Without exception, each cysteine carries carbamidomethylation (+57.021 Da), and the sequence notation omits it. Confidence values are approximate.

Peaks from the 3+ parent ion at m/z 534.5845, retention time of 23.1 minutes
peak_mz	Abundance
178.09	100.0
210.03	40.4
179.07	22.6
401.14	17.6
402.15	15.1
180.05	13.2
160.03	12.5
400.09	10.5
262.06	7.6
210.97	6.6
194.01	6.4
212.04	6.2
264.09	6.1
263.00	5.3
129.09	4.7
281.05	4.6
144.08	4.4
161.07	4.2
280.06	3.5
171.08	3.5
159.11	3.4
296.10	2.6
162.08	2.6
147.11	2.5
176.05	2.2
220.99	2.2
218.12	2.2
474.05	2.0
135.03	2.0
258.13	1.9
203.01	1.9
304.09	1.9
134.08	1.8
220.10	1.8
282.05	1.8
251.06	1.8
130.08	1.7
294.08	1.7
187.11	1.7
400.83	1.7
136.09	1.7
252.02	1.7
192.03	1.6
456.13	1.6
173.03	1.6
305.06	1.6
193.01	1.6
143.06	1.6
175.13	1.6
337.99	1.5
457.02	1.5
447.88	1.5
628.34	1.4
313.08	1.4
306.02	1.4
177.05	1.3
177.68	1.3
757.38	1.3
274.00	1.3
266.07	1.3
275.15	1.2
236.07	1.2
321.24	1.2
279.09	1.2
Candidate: KSVDDYHECHLAK
Match probability: 90%
Mods: only the fixed ones | Chemical formula: C68H104N20O23S | Theoretical neutral mass: 1600.7304 Da | Intensity explained: 3% | Bonds covered: 2 of 12 | Order taken from the database: K1-L11
Identified fragments:
y1-H2O	129.09
y1	147.11
y2	218.12

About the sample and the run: Digested with trypsin. The fragmentation method was HCD. Fragment masses are of low resolution, good to about 0.5 m/z.